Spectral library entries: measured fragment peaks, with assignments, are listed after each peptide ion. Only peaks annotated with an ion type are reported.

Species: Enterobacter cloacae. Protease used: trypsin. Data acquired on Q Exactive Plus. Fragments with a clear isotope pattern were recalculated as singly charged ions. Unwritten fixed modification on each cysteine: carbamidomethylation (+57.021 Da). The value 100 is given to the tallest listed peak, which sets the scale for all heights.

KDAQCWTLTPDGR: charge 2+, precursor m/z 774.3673
133.043 : 2 "Imm-C(cam)";
158.092 : 2 "y(1)-NH3+";
175.118 : 4 "y(1)+";
215.114 : 1 "y(2)-NH3+";
226.117 : 2 "b(2)-H2O+";
227.103 : 1 "b(2)-NH3+";
232.141 : 30 "y(2)+";
244.129 : 3 "b(2)+";
289.097 : 5 "internal QC";
315.165 : 2 "b(3)+";
347.118 : 1 "internal CW";
426.198 : 4 "b(4)-NH3+";
443.225 : 1 "b(4)+";
444.220 : 16 "y(4)+";
545.269 : 11 "y(5)+";
586.230 : 1 "b(5)-NH3+";
658.354 : 6 "y(6)+";
759.401 : 17 "y(7)+";
789.336 : 1 "b(6)+";
890.376 : 2 "b(7)+";
945.481 : 16 "y(8)+";
1003.469 : 1 "b(8)+";
1086.500 : 2 "b(9)-H2O+";
1105.514 : 25 "y(9)+";
1216.552 : 2 "y(10)-NH3+";
1304.606 : 6 "y(11)+";
1419.645 : 6 "y(12)+";
1547.725 : 100 "precursor+"
Certainty: 0.99

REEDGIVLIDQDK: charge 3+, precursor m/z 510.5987
129.103 : 29 "y(1)-H2O+";
130.087 : 11 "y(1)-NH3+";
147.113 : 17 "y(1)+";
185.165 : 22 "internal IV-CO";
199.180 : 10 "internal LI-CO";
201.124 : 24 "internal ID-CO";
213.160 : 13 "internal IV";
227.177 : 4 "internal LI";
229.118 : 7 "internal ID";
244.094 : 6 "internal DQ";
244.130 : 5 "y(2)-H2O+";
262.139 : 14 "y(2)+";
309.659 : 3 "y(5)++";
359.121 : 5 "internal DQD";
372.189 : 7 "y(3)-H2O+";
373.174 : 11 "y(3)-NH3+";
390.199 : 9 "y(3)+";
472.206 : 4 "internal IDQD";
488.198 : 3 "y(4)-NH3+";
505.227 : 47 "y(4)+";
530.220 : 20 "b(4)+";
587.242 : 79 "b(5)+";
618.310 : 64 "y(5)+";
672.332 : 49 "a(6)+";
700.328 : 100 "b(6)+";
714.371 : 3 "y(6)-NH3+";
731.395 : 65 "y(6)+";
771.399 : 22 "a(7)+";
799.397 : 46 "b(7)+";
830.461 : 19 "y(7)+";
912.476 : 7 "b(8)+"
Certainty: 0.99

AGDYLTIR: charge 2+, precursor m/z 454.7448
74.061 : 7 "Imm-T";
86.097 : 100 "Imm-L/I";
88.040 : 2 "Imm-D";
101.072 : 8 "a(2)+";
112.088 : 2 "Imm-R-NH3";
129.066 : 14 "b(2)+";
136.076 : 23 "Imm-Y";
158.093 : 3 "y(1)-NH3+";
175.120 : 21 "y(1)+";
244.093 : 9 "b(3)+";
271.175 : 3 "y(2)-NH3+";
288.203 : 5 "y(2)+";
336.120 : 1 "internal GDY";
389.251 : 17 "y(3)+";
502.335 : 19 "y(4)+";
665.401 : 16 "y(5)+";
780.428 : 8 "y(6)+";
819.439 : 1 "y(7)-H2O+";
837.447 : 9 "y(7)+"
Certainty: 0.99